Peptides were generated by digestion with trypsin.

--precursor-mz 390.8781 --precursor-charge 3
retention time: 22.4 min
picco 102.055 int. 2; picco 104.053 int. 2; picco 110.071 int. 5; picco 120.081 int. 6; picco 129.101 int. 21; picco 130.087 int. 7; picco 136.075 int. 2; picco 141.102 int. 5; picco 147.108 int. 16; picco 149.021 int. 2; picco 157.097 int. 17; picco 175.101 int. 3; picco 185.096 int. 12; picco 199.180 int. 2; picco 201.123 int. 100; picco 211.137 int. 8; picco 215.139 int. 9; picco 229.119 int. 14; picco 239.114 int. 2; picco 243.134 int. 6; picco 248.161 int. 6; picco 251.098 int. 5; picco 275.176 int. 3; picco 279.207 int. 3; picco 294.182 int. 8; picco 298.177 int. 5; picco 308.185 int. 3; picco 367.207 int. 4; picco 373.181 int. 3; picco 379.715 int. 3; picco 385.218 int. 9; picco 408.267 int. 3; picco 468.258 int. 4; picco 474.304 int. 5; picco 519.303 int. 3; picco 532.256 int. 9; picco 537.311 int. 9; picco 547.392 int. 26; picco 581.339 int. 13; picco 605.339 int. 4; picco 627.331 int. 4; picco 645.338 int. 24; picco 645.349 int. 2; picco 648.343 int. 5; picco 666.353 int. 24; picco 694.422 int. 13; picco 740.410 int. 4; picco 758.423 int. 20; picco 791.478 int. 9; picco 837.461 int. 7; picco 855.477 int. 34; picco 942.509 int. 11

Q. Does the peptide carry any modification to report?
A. Yes (oxidation on M7).

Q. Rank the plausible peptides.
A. DLSPLLM[+15.9949]HTK
Assignment confidence: 99%

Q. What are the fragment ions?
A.
201.123: a2
855.477: y7
645.338: y5
129.101: y1-H2O
758.423: y6
229.119: b2
694.422: y6-CH4SO
581.339: y5-CH4SO
942.509: y8
532.256: y4
791.478: y7-CH4SO
385.218: y3
837.461: y7-H2O
130.087: y1-NH3
248.161: y2
298.177: int. LSP
110.071: immonium H
367.207: y3-H2O
468.258: y4-CH4SO
627.331: y5-H2O
740.410: y6-H2O
379.715: y6++
239.114: int. HT
104.053: immonium M

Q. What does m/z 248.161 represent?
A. m/z: 248.161 | Ion: y2 | Description: the last 2 residues (TK), charge 1+

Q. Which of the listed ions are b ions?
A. b2.

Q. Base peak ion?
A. The ion a2 accounts for m/z 201.123: the first 2 residues (DL), charge 1+, minus CO.